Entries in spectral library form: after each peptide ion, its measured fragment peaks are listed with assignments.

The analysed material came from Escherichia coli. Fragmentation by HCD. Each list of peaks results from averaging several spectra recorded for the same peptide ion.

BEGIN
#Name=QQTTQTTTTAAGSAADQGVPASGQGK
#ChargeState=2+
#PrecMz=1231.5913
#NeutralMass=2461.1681
644.33 100 y7
1329.63 16 y15
1400.67 14 y16
1223.08 12 parent-NH3 2+
1471.70 10 y17
1000.46 10
800.43 9 y9
476.25 9 y5
1572.78 8 y18
1114.54 7 y12
1673.77 7 y19
441.21 7 b4-H2O
928.48 6 y10
1222.57 6 parent-H2O 2+
1044.49 6 b10-H2O
257.12 6 b2
626.31 6 y7-H2O
389.21 5 y4
671.30 5 b6-NH3
1272.61 5 y14
956.43 5
442.20 5 b4-NH3
1875.87 5 y21
1027.47 4
761.39 4
911.45 4 y10-NH3
912.46 4 y10-NH3 isotope
1115.52 4 b11-H2O
424.18 4
1774.83 4 y20
1185.58 4 y13
1818.80 4 b19
547.28 4 y6
341.14 4 b3-NH3
303.15 4
1043.50 4 y11
1876.91 4
743.40 4 y8
855.38 4
570.25 4 b5-NH3
END
Match confidence: 99%

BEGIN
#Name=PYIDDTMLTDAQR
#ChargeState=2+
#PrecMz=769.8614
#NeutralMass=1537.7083
233.13 100 a2
261.12 87 b2
1082.68 65
197.09 65
1165.52 62 b10
1278.60 51 y11
326.13 35
374.21 34
935.46 31 y8
129.10 30
1050.49 26 b9
755.50 24
314.17 23
244.13 23
136.08 22 imm(Y)
541.30 22
110.07 20
834.42 20 y7
703.37 19 y6
171.15 19
427.26 19
489.24 19 b4
175.12 18 y1
590.29 17 y5
199.14 16
1067.59 16
1441.67 16 y12
226.12 15
211.14 13
230.11 13
185.16 13
229.15 12
120.08 12
183.15 11
215.14 11 internal-LT
213.16 11
147.11 10
243.13 10
249.16 10
197.13 10 internal-LT-H2O
END
Match confidence: 99%